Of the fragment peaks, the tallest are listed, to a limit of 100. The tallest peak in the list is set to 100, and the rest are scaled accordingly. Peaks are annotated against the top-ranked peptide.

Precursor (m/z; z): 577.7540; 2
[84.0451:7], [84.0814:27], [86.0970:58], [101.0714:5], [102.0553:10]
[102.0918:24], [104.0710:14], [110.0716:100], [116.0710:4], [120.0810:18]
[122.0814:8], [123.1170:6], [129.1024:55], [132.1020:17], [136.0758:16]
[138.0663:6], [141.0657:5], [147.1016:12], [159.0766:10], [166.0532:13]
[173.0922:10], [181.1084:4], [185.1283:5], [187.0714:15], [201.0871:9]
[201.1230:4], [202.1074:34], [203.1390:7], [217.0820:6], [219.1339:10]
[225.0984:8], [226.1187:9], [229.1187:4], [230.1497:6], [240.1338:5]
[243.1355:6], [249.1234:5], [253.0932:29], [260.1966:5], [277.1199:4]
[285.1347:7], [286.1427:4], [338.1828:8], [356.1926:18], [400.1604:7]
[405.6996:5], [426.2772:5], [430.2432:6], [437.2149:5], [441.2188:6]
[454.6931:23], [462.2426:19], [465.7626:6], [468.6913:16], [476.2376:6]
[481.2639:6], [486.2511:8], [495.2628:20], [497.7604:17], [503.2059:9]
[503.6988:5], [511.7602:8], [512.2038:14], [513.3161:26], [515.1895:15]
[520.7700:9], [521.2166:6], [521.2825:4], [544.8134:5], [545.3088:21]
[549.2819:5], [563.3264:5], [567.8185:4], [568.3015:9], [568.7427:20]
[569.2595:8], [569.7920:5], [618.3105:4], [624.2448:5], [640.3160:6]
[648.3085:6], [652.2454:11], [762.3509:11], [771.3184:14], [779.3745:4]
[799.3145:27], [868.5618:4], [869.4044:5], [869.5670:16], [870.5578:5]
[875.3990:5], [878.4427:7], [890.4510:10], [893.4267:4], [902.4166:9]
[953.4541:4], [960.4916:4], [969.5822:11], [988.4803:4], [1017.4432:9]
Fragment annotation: L/I immonium = 86.0970 | H immonium = 110.0716 | F immonium = 120.0810 | y(1) = 132.1020 | y(2)-H2O = 201.1230 | y(2) = 219.1339 | a(2) = 225.0984 | b(2) = 253.0932 | y(3)-H2O = 338.1828 | y(3) = 356.1926 | b(3) = 400.1604 | b(7) 2+ = 468.6913 | b(8)-H2O 2+ = 503.2059 | b(8) 2+ = 512.2038 | b(4) = 515.1895 | y(5) = 640.3160 | b(5) = 652.2454 | a(6) = 771.3184 | b(6) = 799.3145 | y(7) = 902.4166 | y(8) = 1017.4432
Sequences that fit:
#1 HDFDHFHSL, probability 99%
Formula: C53H67N15O15
Calculated mass: 1153.4941 Da
Error: -0.6 ppm
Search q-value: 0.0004
Protein: RNA 5'-monophosphate methyltransferase (BCDIN3D, Q7Z5W3)
Organism: Homo sapiens

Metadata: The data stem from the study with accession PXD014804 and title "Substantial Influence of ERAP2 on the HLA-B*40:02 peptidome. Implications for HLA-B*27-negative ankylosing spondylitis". Organism: Homo sapiens. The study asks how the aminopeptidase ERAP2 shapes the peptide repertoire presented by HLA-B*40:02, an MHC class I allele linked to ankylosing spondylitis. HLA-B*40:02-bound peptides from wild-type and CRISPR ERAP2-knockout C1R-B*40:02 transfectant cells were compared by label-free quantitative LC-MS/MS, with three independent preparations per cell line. Experimental condition: strain: HMy2.C1R transfected with HLA-B*40:02; material: B lymphoblastoid cells; extract: HLA class I-bound peptides (W6/32 immunoaffinity, acid elution). Enzyme: none (no digestion step). The spectra come from Q Exactive, and fragmentation was by HCD.